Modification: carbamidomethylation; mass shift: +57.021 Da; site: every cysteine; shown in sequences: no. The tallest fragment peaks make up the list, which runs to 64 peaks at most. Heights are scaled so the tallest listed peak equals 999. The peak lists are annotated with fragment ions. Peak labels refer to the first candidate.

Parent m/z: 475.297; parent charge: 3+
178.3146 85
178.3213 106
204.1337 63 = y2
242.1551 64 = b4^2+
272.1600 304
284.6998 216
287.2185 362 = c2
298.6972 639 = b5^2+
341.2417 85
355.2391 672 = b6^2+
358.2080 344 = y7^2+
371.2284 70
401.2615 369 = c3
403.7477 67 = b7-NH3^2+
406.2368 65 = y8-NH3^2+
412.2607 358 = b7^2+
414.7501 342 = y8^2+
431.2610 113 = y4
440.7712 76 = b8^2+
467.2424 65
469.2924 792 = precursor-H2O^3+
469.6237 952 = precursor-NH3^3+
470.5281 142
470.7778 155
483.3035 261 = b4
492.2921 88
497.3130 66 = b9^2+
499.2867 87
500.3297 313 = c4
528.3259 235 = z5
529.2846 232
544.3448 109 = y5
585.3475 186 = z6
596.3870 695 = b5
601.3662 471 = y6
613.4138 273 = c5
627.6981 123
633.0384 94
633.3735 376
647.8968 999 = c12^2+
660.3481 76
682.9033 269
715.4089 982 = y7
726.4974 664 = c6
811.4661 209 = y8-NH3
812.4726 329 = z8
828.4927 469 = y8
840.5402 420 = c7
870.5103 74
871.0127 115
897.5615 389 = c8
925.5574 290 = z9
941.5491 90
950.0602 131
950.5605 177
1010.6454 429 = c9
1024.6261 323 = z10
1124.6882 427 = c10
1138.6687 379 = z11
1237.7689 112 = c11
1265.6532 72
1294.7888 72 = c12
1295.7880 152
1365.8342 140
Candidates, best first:
1) LRNVIINGINIGK (confidence 0.99)
Chemical formula: C63H114N20O17 | Explained intensity: 80% | Bonds covered: 11 of 12 | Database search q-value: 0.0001 | Residues the ladder does not order: L1-R2

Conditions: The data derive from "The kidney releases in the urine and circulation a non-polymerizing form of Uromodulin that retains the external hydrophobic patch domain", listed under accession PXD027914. Enzymatic digestion was performed using trypsin. Fragmentation was carried out by EThcD.